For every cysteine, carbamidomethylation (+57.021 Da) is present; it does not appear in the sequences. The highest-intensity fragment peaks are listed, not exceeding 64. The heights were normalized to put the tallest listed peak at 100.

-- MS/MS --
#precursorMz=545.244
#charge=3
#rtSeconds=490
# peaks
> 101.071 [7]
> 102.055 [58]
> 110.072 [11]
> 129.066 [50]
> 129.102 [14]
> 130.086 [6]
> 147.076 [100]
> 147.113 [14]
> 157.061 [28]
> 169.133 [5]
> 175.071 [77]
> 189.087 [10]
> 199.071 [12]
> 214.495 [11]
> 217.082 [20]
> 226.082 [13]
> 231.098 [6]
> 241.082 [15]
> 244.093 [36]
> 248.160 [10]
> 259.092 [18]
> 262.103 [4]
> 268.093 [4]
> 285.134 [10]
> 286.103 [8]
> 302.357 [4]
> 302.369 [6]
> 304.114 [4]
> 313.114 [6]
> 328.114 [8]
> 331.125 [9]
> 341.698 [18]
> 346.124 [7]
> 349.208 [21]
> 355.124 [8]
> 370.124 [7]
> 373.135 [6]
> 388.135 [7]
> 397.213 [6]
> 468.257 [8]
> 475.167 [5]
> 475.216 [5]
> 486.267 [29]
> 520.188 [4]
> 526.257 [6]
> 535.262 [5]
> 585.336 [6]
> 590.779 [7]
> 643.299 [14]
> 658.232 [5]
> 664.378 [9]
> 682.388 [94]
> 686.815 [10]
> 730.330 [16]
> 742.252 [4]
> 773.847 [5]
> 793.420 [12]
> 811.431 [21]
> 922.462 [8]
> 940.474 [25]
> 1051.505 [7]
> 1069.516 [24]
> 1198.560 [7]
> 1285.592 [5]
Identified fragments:
y(1) +K 147.113
y(2) +T 248.160
y(3) +T 349.208
y(4) +H 486.267
y(5) +V 585.336
y(6) +P 682.388
y(6)++ 341.698
y(7) +E 811.431
y(8) +E 940.474
y(9) +E 1069.516
y(9)++ 535.262
y(10) +E 1198.560
y(11) +S 1285.592
y(11)++ 643.299
y(12)++ +S 686.815
y(13)++ +S 730.330
y(14)++ +S 773.847
b(2) +SS 175.071
b(3) +S 262.103
y(1)-H2O 129.102
y(1)-NH3 130.086
y(4)-H2O 468.257
y(6)-H2O 664.378
y(7)-H2O 793.420
y(7)-H2O++ 397.213
y(8)-H2O 922.462
y(9)-H2O 1051.505
y(9)-H2O++ 526.257
y(10)-H2O++ 590.779
b(2)-H2O 157.061
b(3)-H2O 244.093
b(4)-H2O 331.125
a(2) 147.076
int(SE-CO) 189.087
int(SE-H2O) 199.071
int(SE) 217.082
int(EE-CO) 231.098
int(EE-H2O) 241.082
int(EE) 259.092
int(SSE-H2O) 286.103
int(SSE) 304.114
int(SEE-H2O) 328.114
int(SEE) 346.124
int(EEE-H2O) 370.124
int(EEE) 388.135
int(SEEE) 475.167
Imm-E 102.055
Imm-H 110.072
Candidate sequences: {"SSSSSEEEEPVHTTK": 0.99}
Share of listed intensity explained: 85% | Backbone bonds with an ion: 14 of 14 | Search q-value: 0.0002 | Measured neutral mass: 1632.710 Da | Order not shown by the fragments: none

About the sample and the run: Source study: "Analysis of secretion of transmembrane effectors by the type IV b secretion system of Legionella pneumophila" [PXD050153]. The sample was prepared from Legionella pneumophila. Proteins were cut into peptides with trypsin. Instrument: Q Exactive, HCD.